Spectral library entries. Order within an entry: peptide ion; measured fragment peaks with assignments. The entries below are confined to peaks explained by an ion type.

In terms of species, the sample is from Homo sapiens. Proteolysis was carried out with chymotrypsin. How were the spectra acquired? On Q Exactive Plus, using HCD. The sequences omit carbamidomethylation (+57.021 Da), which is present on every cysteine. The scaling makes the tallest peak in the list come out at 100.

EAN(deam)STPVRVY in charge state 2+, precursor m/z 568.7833
102.055 (4) = a1;
136.075 (3) = imm Y;
173.092 (18) = a2;
175.071 (5) = internal N(deam)S-CO;
182.081 (4) = y1;
183.076 (17) = b2-H2O;
185.055 (2) = internal N(deam)S-H2O;
187.071 (1) = internal AN(deam);
201.087 (6) = b2;
203.066 (3) = internal N(deam)S;
281.150 (2) = y2;
298.103 (14) = b3-H2O;
316.114 (3) = b3;
317.189 (10) = y5++;
353.229 (6) = internal PVR;
358.709 (1) = y6-H2O++;
367.715 (1) = y6++;
385.135 (6) = b4-H2O;
420.225 (1) = y3-NH3;
437.250 (8) = y3;
452.296 (3) = internal PVRV;
454.277 (1) = internal TPVR;
486.184 (2) = b5-H2O;
536.320 (4) = y4;
616.346 (2) = y5-NH3;
633.371 (100) = y5;
734.418 (15) = y6;
821.450 (15) = y7;
838.401 (2) = b8-H2O;
936.477 (21) = y8;
1007.510 (2) = y9
Confidence: near certain

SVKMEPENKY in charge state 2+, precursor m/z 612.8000
102.055 (4) = imm E;
136.076 (16) = imm Y;
159.113 (100) = a2;
182.081 (16) = y1;
187.108 (19) = b2;
209.091 (7) = internal EP-H2O;
227.102 (8) = internal EP;
228.170 (4) = internal VK;
243.145 (24) = internal NK;
260.142 (5) = internal KM;
310.176 (20) = y2;
315.202 (9) = b3;
341.146 (17) = internal PEN;
371.177 (5) = internal KME-H2O;
389.185 (22) = internal KME;
407.194 (5) = y3-NH3;
424.219 (18) = y3;
428.233 (14) = b4-H2O;
446.243 (26) = b4;
469.240 (38) = internal PENK;
511.235 (20) = y8-NH3++;
519.750 (49) = y8++;
547.291 (4) = a5;
575.286 (39) = b5;
603.791 (5) = precursor-H2O++;
604.285 (14) = precursor-NH3++;
632.303 (5) = y5-H2O;
633.286 (13) = y5-NH3;
650.314 (73) = y5;
761.344 (15) = y6-H2O;
779.356 (13) = y6;
801.382 (11) = b7;
893.374 (10) = y7-NH3;
910.396 (35) = y7;
915.425 (10) = b8;
1021.467 (5) = y8-NH3;
1038.491 (31) = y8
Confidence: near certain